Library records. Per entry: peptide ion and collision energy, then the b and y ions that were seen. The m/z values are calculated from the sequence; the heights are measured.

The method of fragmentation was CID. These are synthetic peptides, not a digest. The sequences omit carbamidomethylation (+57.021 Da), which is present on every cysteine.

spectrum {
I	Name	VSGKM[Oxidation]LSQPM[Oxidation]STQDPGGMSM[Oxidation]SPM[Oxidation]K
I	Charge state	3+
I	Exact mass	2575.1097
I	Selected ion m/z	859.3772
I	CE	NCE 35
# Ion m/z, Relative intensity, label
294.148, 1, y2
356.654, 2, y6++
372.224, 2, b4
391.201, 8, y3
424.221, 1, b8++
478.233, 9, y4
479.196, 2, y9++
519.260, 3, b5
527.722, 46, y10++
546.265, 4, b10++
585.235, 7, y11++
589.781, 10, b11++
625.268, 3, y5
632.344, 14, b6
640.305, 7, b12++
649.265, 7, y12++
699.789, 4, y13++
704.334, 12, b13++
712.300, 13, y6
719.376, 13, b7
743.305, 8, y14++
761.847, 76, b14++
810.374, 7, b15++
816.822, 12, y15++
838.885, 21, b16++
843.341, 10, y7
847.434, 99, b8
865.349, 3, y16++
867.395, 1, b17++
900.362, 9, y8
929.378, 10, y17++
932.916, 5, b18++
944.487, 3, b9
957.384, 9, y9
972.894, 7, y18++
976.432, 3, b19++
1049.949, 7, b20++
1054.437, 100, y10
1091.522, 8, b10
1093.465, 11, b21++
1102.954, 4, y20++
1169.464, 28, y11
1178.554, 3, b11
1195.512, 5, y22++
1215.509, 5, b23++
1239.028, 2, y23++
1279.602, 5, b12
1297.522, 6, y12
1398.570, 2, y13
1407.661, 4, b13
1485.602, 4, y14
1522.688, 14, b14
}

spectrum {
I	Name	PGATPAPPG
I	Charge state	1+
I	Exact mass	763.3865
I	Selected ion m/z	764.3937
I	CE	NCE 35
# Ion m/z, Relative intensity, label
226.119, 5, b3
270.145, 87, y3
327.166, 16, b4
341.182, 2, y4
424.219, 5, b5
438.235, 42, y5
495.256, 100, b6
539.282, 8, y6
592.309, 23, b7
610.320, 3, y7
689.362, 11, b8
}

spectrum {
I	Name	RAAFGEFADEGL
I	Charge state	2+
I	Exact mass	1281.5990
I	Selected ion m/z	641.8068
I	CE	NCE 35
# Ion m/z, Relative intensity, label
189.123, 5, y2
228.146, 4, b2
299.183, 9, b3
316.661, 2, b6++
318.166, 5, y3
390.195, 2, b7++
425.714, 4, b8++
433.193, 16, y4
446.251, 16, b4
483.227, 20, b9++
503.272, 5, b5
504.230, 18, y5
547.749, 67, b10++
576.259, 100, b11++
632.315, 80, b6
651.298, 16, y6
779.383, 38, b7
780.341, 16, y7
837.362, 11, y8
850.421, 55, b8
965.448, 33, b9
984.431, 11, y9
1055.468, 4, y10
1094.490, 53, b10
1151.512, 16, b11
}

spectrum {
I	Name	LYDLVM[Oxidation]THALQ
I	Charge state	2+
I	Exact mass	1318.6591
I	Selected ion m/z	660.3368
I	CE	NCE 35
# Ion m/z, Relative intensity, label
260.160, 7, y2
277.155, 12, b2
331.198, 4, y3
392.182, 34, b3
408.208, 1, y7++
468.257, 13, y4
505.266, 15, b4
522.263, 5, y9++
530.760, 7, b9++
569.304, 23, y5
587.302, 36, b10++
603.795, 4, y10++
604.334, 23, b5
716.340, 53, y6
751.370, 12, b6
815.408, 39, y7
852.417, 3, b7
928.492, 17, y8
989.476, 7, b8
1043.519, 44, y9
1060.513, 13, b9
1173.597, 100, b10
}

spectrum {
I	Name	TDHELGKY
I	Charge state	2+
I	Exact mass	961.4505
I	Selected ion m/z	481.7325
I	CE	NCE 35
# Ion m/z, Relative intensity, label
182.081, 17, y1
217.082, 4, b2
310.176, 6, y2
354.141, 11, b3
367.198, 11, y3
373.695, 100, y6++
391.196, 41, b7++
431.209, 9, y7++
596.267, 21, b5
609.324, 14, y5
653.289, 28, b6
746.383, 11, y6
781.384, 22, b7
}

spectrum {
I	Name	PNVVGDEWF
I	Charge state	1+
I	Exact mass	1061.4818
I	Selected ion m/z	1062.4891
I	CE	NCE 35
# Ion m/z, Relative intensity, label
311.171, 3, b3
352.166, 1, y2
410.240, 19, b4
467.261, 10, b5
582.288, 49, b6
596.235, 2, y4
653.257, 4, y5
711.331, 50, b7
752.325, 32, y6
851.393, 15, y7
897.410, 100, b8
965.436, 2, y8
}

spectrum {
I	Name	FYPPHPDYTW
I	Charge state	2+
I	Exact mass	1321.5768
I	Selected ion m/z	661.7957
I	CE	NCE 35
# Ion m/z, Relative intensity, label
205.097, 4, y1
306.145, 3, y2
311.139, 24, b2
458.203, 2, y7++
505.245, 1, b4
506.730, 77, y8++
559.751, 3, b9++
588.261, 3, y9++
642.303, 5, b5
681.288, 6, y5
915.400, 4, y7
1012.452, 100, y8
1017.446, 2, b8
1118.494, 6, b9
}